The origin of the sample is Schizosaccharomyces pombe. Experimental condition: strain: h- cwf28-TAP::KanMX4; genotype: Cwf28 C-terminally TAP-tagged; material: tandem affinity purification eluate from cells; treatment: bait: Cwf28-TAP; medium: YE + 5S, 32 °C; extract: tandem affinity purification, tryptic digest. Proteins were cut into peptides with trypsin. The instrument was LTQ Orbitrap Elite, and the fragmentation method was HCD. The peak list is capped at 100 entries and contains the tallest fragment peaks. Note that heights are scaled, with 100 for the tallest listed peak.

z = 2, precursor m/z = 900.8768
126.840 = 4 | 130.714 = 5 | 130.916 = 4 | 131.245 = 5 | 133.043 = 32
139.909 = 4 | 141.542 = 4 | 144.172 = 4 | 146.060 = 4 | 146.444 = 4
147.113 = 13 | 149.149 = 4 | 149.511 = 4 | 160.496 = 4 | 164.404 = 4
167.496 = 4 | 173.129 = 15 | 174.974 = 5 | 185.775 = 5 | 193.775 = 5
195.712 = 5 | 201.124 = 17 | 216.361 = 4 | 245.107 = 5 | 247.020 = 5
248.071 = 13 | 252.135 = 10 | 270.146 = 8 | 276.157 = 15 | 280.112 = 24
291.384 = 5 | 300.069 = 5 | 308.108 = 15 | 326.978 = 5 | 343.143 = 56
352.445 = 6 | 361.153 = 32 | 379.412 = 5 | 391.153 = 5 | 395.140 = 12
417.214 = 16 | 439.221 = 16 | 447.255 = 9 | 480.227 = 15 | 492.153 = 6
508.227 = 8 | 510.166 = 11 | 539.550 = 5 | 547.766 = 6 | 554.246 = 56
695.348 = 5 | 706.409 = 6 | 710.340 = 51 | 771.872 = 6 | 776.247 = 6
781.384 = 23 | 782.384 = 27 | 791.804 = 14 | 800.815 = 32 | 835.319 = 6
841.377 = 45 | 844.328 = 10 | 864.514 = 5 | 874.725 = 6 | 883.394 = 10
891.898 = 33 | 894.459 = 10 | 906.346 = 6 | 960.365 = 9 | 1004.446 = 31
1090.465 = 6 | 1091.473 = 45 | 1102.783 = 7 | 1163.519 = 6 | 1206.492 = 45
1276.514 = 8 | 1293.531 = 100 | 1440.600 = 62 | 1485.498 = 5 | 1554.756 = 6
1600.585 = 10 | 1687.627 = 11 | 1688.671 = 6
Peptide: LSC[Carbamidomethyl]FSDSYMGVDYEK - almost certain, 99%
From protein: Pre-mRNA-splicing factor brr2 (brr2, Q9UT24); Measured neutral mass: 1799.739 Da; Order not shown by the fragments: G10-V11
Fragment assignments: 133.043 (immonium C(cam)), 147.113 (y(1)), 173.129 (a(2)), 201.124 (b(2)), 248.071 (internal SC[Carbamidomethyl]), 276.157 (y(2)), 280.112 (internal C[Carbamidomethyl]F-CO), 308.108 (internal C[Carbamidomethyl]F), 343.143 (b(3)-H2O), 361.153 (b(3)), 395.140 (internal SC[Carbamidomethyl]F), 439.221 (y(3)), 480.227 (a(4)), 508.227 (b(4)), 510.166 (internal C[Carbamidomethyl]FSD), 554.246 (y(4)), 710.340 (y(6)), 791.804 (y(13)-H2O++), 800.815 (y(13)++), 835.319 (y(14)-H2O++), 841.377 (y(7)), 844.328 (y(14)++), 960.365 (b(8)), 1004.446 (y(8)), 1091.473 (y(9)), 1206.492 (y(10)), 1276.514 (y(11)-NH3), 1293.531 (y(11)), 1440.600 (y(12))